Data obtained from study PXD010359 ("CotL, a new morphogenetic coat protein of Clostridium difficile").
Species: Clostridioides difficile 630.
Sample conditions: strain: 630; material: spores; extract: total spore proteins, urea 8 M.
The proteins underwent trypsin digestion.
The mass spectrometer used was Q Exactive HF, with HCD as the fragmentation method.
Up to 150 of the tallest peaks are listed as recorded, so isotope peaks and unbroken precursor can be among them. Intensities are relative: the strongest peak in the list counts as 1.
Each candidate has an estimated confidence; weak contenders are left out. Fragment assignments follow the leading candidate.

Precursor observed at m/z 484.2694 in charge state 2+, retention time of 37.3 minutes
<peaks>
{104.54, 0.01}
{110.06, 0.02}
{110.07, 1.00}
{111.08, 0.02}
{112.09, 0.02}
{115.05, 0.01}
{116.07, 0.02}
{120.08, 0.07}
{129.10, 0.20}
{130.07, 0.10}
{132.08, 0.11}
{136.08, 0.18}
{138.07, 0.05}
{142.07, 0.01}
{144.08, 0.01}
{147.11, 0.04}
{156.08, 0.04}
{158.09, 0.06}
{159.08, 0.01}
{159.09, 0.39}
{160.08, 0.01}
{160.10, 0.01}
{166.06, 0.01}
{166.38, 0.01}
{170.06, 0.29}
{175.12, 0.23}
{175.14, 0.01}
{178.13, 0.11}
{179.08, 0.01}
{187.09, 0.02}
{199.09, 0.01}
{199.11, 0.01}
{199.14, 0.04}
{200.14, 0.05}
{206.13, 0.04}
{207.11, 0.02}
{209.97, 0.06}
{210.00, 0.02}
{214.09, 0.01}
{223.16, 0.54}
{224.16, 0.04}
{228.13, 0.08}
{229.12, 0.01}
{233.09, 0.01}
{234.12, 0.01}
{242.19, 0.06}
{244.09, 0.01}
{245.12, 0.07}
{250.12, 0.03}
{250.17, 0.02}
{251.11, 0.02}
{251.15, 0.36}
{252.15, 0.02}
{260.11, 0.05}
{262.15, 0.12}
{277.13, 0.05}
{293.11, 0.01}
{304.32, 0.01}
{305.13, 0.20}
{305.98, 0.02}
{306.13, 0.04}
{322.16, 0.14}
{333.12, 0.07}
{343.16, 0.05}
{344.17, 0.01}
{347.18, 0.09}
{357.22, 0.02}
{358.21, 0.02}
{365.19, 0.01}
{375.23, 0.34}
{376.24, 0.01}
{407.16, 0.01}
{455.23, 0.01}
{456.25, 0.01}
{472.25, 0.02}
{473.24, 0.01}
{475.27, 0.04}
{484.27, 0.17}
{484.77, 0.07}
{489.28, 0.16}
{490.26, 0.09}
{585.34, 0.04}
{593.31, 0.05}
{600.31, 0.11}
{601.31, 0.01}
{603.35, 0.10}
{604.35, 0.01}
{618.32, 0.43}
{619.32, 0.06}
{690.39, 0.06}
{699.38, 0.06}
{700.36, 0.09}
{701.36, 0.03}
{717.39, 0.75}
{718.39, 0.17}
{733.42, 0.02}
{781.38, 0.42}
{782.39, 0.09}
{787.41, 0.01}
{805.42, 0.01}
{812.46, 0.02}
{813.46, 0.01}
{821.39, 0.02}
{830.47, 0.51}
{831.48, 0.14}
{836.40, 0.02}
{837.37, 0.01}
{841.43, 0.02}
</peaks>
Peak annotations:
ion	m/z
immonium H	110.07
immonium H 13C	111.08
immonium R-17	112.09
y1-17	158.09
y1	175.12
int(LN-28)	200.14
a2	223.16
a2 13C	224.16
int(LN)	228.13
int(ID)	229.12
y2-17	245.12
b2	251.15
b2 13C	252.15
y2	262.15
int(NID)	343.16
int(NID) 13C	344.17
b3-18	347.18
y3-18	357.22
y3-17	358.21
b3	365.19
y3	375.23
y3 13C	376.24
int(LNID)	456.25
y4-18	472.25
y4-17	473.24
parent-18(2+)	475.27
y4	490.26
y5-18	585.34
b5	593.31
y5	603.35
y5 13C	604.35
y6-18	699.38
y6-17	700.36
y6-17 13C	701.36
y6	717.39
y6 13C	718.39
y7-18	812.46
y7	830.47
y7 13C	831.48
Peptide: HLNIDLSR (0.99)
Calculated monoisotopic mass: 966.5247 Da
Error: -0.4 ppm
Backbone bonds with an ion: 7 of 7
Protein's organism: Clostridioides difficile
Residues the ladder does not order: none